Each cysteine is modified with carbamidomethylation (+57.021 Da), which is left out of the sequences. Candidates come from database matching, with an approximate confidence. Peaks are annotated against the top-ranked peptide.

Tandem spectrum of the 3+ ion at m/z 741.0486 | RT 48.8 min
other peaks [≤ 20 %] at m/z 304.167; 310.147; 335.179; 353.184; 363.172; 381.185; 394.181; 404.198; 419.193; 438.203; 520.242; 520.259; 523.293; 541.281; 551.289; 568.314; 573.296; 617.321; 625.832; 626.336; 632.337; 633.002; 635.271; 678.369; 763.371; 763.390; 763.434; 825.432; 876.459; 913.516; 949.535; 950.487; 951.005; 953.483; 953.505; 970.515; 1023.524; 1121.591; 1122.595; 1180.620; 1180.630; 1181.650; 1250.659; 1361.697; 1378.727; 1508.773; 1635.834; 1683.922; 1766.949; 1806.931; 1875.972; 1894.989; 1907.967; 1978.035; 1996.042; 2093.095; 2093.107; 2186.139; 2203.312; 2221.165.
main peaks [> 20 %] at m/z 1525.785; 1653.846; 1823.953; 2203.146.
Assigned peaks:
* 304.17 = y2
* 419.19 = y3
* 520.24 = y4
* 635.27 = y5
* 763.37 = y6
* 876.46 = y7
* 1023.52 = y8
* 1122.60 = y9
* 1250.66 = y10
* 625.83 = y10(2+)
* 1378.73 = y11
* 1525.79 = y12
* 763.39 = y12(2+)
* 1653.85 = y13
* 1766.95 = y14
* 1823.95 = y15
* 1894.99 = y16
* 632.34 = y16(3+)
* 1996.04 = y17
* 2093.10 = y18
* 568.31 = b6
* 617.32 = y10-NH3(2+)
* 1361.70 = y11-NH3
* 1508.77 = y12-NH3
* 1635.83 = y13-H2O
* 1806.93 = y15-NH3
* 1978.04 = y17-H2O
* 310.15 = b3-NH3
* 381.19 = b4-NH3
* 438.20 = b5-NH3
* 551.29 = b6-NH3
* 678.37 = b7-H2O
* 825.43 = b8-H2O
* 953.51 = b9-H2O
* 1180.62 = b11-H2O
* 1683.92 = b15-H2O
* 950.49 = b17-H2O(2+)
* 2221.17 = precursor
* 404.20 = internal QFQ
* 626.34 = y10(2+) isotope
Likeliest peptide: QPTAGLQFQQVFLKDTDER, 0.99
Mods: none
Stretches of unproven order: E18-R19

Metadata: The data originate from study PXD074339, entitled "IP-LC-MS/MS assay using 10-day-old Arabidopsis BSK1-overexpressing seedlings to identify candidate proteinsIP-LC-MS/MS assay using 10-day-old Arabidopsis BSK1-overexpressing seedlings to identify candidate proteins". Species: Arabidopsis thaliana. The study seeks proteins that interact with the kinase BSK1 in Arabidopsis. The sample: material: seedlings; time: 10 days; extract: anti-GFP immunoprecipitation. Digestion: trypsin. These are CID spectra acquired on timsTOF Pro.